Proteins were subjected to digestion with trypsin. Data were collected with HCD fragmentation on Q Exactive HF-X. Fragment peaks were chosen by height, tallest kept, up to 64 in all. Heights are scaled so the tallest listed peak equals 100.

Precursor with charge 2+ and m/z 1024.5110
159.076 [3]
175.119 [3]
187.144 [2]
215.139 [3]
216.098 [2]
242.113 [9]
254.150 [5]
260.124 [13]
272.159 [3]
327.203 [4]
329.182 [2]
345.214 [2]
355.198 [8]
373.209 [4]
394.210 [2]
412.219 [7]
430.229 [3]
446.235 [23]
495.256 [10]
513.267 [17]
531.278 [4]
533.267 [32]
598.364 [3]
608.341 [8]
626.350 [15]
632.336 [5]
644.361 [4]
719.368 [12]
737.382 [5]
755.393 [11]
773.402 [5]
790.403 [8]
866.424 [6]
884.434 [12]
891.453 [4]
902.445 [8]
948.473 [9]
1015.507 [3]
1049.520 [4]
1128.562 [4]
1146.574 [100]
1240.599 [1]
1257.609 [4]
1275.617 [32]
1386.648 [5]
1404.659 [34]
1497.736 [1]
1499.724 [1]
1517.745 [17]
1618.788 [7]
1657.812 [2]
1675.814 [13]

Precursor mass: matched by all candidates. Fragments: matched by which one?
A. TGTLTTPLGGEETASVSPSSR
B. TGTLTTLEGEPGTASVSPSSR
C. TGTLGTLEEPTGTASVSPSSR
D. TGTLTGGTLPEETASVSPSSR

TGTLGTLEEPTGTASVSPSSR, labeled C. Matched b and y ions: 11 for A, 12 for B, 23 for C and 13 for D.

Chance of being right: 0.99
Peaks accounted for: y12 1146.574 | y14 1404.659 | y13 1275.617 | y5 533.267 | y4 446.235 | b6-H2O 513.267 | y15 1517.745 | b7-H2O 626.350 | b3 260.124 | y17 1675.814 | b9-H2O 884.434 | y7 719.368 | b8-H2O 755.393 | b3-H2O 242.113 | y10 948.473 | b4-H2O 355.198 | y8 790.403 | b9 902.445 | b5-H2O 412.219 | y16 1618.788 | internal GTL-H2O 254.150 | b8 773.402 | y6 632.336 | y14-H2O 1386.648 | b6 531.278 | y11 1049.520 | y9 891.453 | b7 644.361 | b4 373.209 | y13-H2O 1257.609 | y12-H2O 1128.562 | y1 175.119 | internal GTL 272.159 | precursor-H2O++ 1015.507 | b5 430.229 | internal TL 215.139 | b2 159.076 | y17-H2O 1657.812 | a4 345.214 | internal TL-CO 187.144 | internal GTLG 329.182 | y15-H2O 1499.724 | b13-H2O 1240.599 | b16-H2O 1497.736